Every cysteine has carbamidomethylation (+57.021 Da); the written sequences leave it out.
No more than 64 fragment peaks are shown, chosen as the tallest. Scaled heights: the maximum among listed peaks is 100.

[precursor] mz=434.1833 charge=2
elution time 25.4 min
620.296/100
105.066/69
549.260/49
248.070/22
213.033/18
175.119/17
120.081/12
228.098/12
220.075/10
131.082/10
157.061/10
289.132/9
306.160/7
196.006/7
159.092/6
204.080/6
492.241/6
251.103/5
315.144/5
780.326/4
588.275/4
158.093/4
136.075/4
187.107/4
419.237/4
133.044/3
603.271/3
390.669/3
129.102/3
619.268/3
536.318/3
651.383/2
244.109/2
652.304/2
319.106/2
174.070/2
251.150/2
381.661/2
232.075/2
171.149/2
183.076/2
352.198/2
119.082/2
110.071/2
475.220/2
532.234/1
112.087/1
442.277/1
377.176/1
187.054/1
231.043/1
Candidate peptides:
1. SCAGWMR (0.99)
Modified residues: only the fixed ones
Molecular formula: C35H54N12O10S2
Theoretical neutral mass: 866.3527 Da
Error: -0.8 ppm
Explained intensity: 58%
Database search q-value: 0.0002
From protein: Uncharacterized protein (BN1205_062040, V4YRN2)
Position in protein: 460-466
Measured neutral mass: 866.352 Da
Residues whose order the peaks leave open: none
Marked peaks: Imm-R-NH3 at 112.087, Imm-C(cam) at 133.044, y1-NH3 at 158.093, Imm-W at 159.092, y1 at 175.119, int(CA-CO) at 204.080, a2 at 220.075, int(CA) at 232.075, int(GW) at 244.109, b2 at 248.070, y2-NH3 at 289.132, y2 at 306.160, int(AGW) at 315.144, b3 at 319.106, y6²⁺ at 390.669, y3 at 492.241, y4-NH3 at 532.234, y4 at 549.260, y5-NH3 at 603.271, y5 at 620.296, y6 at 780.326

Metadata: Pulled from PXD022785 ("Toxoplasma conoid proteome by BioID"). Organism(s): Toxoplasma gondii RH. The sample: strain: RH Δku80 TATi; material: tachyzoites; treatment: biotin; dose: 150 µM; time: 24 h; medium: ED1 medium in human foreskin fibroblasts; extract: streptavidin pulldown. Peptides were generated by digestion with trypsin. The peptides were measured on Q Exactive.